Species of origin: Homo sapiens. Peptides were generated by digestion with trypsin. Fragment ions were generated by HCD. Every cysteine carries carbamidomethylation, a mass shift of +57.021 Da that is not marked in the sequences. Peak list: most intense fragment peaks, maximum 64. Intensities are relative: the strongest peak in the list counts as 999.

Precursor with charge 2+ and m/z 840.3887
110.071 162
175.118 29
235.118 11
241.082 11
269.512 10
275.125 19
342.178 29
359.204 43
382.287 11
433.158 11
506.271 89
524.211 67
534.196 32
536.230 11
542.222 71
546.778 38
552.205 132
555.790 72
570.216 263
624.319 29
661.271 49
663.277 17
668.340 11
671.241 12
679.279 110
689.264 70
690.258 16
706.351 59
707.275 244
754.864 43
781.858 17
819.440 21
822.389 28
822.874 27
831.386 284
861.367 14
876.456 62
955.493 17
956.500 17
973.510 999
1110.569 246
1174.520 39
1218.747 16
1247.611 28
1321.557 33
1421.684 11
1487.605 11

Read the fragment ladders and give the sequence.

The uncharged mass of the precursor at m/z 840.3887 (2+) is 1678.763 Da.

Starting from water plus a proton (19.018), the y series reads from the C-terminus:
y1 175.118: +156.100 = R
y3 359.204: +184.086 = a gap (could be P + S, in either order)
y4 506.271: +147.067 = F
y6 706.351: +200.080 = a gap (could be A + E, in either order)
y7 819.440: +113.089 = L/I
y8 876.456: +57.016 = G
y9 973.510: +97.054 = P
y10 1110.569: +137.059 = H
y11 1247.611: +137.042 = H
y13 1421.684: +174.073 = perhaps S + S
MH+ minus the last y ion: 258.09 = perhaps E + E

b series, read from the N-terminus, beginning at a proton (1.007):
b? 433.158: +432.151 = residues not identified by this step
b? 570.216: +137.058 = H
b? 707.275: +137.059 = H
b? 1174.520: +467.245 = residues not identified by this step

Reading, N- to C-terminus: <gap 258.09><gap 174.073>HHPGL<gap 200.080>F<gap 184.086>R (unresolved stretches are given as masses). Each L may be isoleucine.

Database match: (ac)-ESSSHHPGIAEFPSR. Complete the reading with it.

Gap 258.09 -> (ac)-ES (258.085)
Gap 174.073 -> SS (174.064)
Gap 200.080 -> AE (200.080)
Gap 184.086 -> PS (184.085)
Total: 1678.770 Da calculated, 1678.763 Da from the precursor.

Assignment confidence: 99%
Ion assignments: [(110.071, "imm. H"), (175.118, "y1"), (235.118, "HP internal"), (241.082, "b2-H2O"), (275.125, "HH internal"), (342.178, "y3-NH3"), (359.204, "y3"), (433.158, "b4"), (506.271, "y4"), (542.222, "a5"), (546.778, "y10-H2O^2"), (552.205, "b5-H2O"), (555.790, "y10^2"), (570.216, "b5"), (624.319, "y11^2"), (679.279, "a6"), (689.264, "b6-H2O"), (706.351, "y6"), (707.275, "b6"), (754.864, "y14^2"), (819.440, "y7"), (831.386, "prec-H2O^2"), (876.456, "y8"), (955.493, "y9-H2O"), (956.500, "y9-H2O+i"), (973.510, "y9"), (1110.569, "y10"), (1174.520, "b11"), (1247.611, "y11"), (1421.684, "y13")]